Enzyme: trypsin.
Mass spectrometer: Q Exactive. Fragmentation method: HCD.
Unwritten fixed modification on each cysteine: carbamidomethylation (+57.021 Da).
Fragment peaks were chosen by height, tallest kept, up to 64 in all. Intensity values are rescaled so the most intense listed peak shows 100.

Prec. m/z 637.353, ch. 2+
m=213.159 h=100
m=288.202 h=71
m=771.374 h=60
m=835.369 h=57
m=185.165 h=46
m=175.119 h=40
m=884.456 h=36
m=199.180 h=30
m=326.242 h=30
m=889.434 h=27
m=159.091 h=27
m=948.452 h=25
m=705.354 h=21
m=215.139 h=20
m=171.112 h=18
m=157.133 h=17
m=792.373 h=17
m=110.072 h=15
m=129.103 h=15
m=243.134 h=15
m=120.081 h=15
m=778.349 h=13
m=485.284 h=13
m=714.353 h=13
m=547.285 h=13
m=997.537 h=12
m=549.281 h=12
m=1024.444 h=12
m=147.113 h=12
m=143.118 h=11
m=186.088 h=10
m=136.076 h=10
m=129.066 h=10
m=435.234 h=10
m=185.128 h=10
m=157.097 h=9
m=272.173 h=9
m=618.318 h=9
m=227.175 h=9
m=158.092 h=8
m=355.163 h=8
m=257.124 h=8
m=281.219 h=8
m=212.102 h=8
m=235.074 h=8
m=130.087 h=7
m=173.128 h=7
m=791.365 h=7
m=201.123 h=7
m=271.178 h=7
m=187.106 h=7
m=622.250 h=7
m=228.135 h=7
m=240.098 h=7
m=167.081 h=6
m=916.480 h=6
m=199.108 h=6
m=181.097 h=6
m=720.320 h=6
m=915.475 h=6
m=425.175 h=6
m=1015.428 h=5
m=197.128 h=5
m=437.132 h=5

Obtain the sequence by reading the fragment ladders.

A precursor at m/z 637.353 with charge 2+ means a neutral mass of 1272.691 Da.

Series: y; read from: C-terminus; start: water plus a proton (19.018):
y1 175.119: +156.101 = R
y2 288.202: +113.083 = L/I
y3 435.234: +147.032 = M(+15.99)
y ion 549.281: +114.047 = a gap consistent with N, or G + G
y ion 778.349: +229.068 = a mass that would fit D + N
y ion 835.369: +57.020 = G
y ion 948.452: +113.083 = L/I
Final y -> MH+: 325.25 = a gap that this step does not resolve

b ladder (N-terminus first), start = proton (1.007):
b2 213.159: +212.152 = a mass that would fit L/I + V
b3 326.242: +113.083 = L/I

Together the steps give <gap 212.152>LLG<gap 229.068><gap 114.047>M(+15.99)LR, with each open stretch written as its mass. L is written for L/I.

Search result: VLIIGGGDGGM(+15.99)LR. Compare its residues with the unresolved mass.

Gap 212.152 -> VL (212.152)
Gap 229.068 -> GGD (229.070)
Gap 114.047 -> GG (114.043)
Peptide mass: 1272.686 Da (calculated).

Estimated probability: 99%
Matched peaks: 213.159 is b2 | 288.202 is y2 | 771.374 is y9-64 | 835.369 is y9 | 185.165 is a2 | 175.119 is y1 | 884.456 is y10-64 | 326.242 is b3 | 948.452 is y10 | 778.349 is y8 | 485.284 is y5-64 | 714.353 is y8-64 | 997.537 is y11-64 | 549.281 is y5 | 435.234 is y3 | 158.092 is y1-17 | 271.178 is y2-17 | 228.135 is internal IGG